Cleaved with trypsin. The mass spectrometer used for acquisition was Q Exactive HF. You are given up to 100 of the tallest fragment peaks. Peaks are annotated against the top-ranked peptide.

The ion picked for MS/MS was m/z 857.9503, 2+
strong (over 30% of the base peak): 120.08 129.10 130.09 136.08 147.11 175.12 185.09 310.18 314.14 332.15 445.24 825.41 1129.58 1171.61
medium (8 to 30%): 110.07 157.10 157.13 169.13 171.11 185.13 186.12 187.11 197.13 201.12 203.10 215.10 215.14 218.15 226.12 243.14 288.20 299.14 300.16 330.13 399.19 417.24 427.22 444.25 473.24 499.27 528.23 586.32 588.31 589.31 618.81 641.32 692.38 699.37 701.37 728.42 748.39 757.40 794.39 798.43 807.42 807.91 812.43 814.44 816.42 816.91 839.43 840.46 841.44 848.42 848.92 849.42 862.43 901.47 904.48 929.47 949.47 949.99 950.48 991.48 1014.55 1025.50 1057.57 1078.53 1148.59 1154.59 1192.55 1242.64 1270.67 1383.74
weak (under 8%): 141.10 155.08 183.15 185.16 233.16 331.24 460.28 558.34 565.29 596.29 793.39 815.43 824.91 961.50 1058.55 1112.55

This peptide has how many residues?
Peptide length = 14 residues.

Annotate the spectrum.
y1: 147.11
y2: 310.18
y3: 473.24
y4: 586.32
y6: 814.44
y7: 929.47
y8: 1057.57
y9: 1171.61
y10: 1270.67
y11: 1383.74
y11++: 692.38
y13++: 807.42
b2: 203.10
b3: 332.15
b8: 901.47
b9: 1014.55
b10: 1129.58
b10++: 565.29
y1-H2O: 129.10
y1-NH3: 130.09
y9-NH3: 1154.59
y12-NH3++: 748.39
b2-H2O: 185.09
b3-H2O: 314.14
b4-H2O: 427.22
b6-NH3: 641.32
b9-NH3++: 499.27
b10-NH3: 1112.55
int(EL-CO): 215.14
int(EL): 243.14
immonium Y: 136.08

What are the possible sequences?
TTELVNKDLDIYYK, 0.99

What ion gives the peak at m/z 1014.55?
The ion b9 gives the peak at m/z 1014.55; it corresponds to the first 9 residues (TTELVNKDL), charge 1+.

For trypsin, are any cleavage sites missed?
1 left uncut: after K7.

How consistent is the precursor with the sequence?
m/z (calc) = 857.9485; error = +2.1 ppm.